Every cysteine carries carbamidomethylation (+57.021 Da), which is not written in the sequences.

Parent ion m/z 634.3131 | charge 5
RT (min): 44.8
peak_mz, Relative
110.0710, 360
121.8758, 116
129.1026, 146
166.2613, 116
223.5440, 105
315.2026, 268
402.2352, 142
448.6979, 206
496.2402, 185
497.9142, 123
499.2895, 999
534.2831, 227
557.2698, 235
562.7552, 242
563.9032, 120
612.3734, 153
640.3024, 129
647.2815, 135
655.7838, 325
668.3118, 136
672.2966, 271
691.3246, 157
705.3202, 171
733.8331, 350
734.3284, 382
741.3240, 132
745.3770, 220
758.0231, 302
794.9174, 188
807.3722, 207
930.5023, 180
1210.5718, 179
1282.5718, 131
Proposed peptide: RPSTN[Deamidated]DHSLDEGVGLVHSNTATEHIPSPAK
Estimated probability: 85%
Mods: deamidation on N5
Molecular formula: C133H211N41O49
Matched intensity: 66%
Cleavages seen: 13 of 29
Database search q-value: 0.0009
Protein match: Hydroxymethylglutaryl-CoA synthase, cytoplasmic (Hmgcs1, P17425)
Residues: 469-498
Precursor neutral mass: 3166.529 Da
Order not shown by the fragments: R1-N5, H7-S8, L9-D10, E11-G12, H17-H24, P28-K30
Fragment annotation: 315.2026 (y3); 402.2352 (y4); 499.2895 (y5); 612.3734 (y6); 745.3770 (y14++); 794.9174 (y15++); 557.2698 (b5); 672.2966 (b6); 448.6979 (b8++); 562.7552 (b10++); 655.7838 (b12++); 705.3202 (b13++); 733.8331 (b14++); 129.1026 (y1-H2O); 496.2402 (b9-H2O++); 110.0710 (immonium H); 734.3284 (b14++ 13C)

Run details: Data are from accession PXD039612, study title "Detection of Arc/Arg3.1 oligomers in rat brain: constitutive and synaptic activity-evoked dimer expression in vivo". Species of origin: Rattus norvegicus. For digestion, trypsin was used. The spectra come from Orbitrap Exploris 480, and fragmentation was by HCD.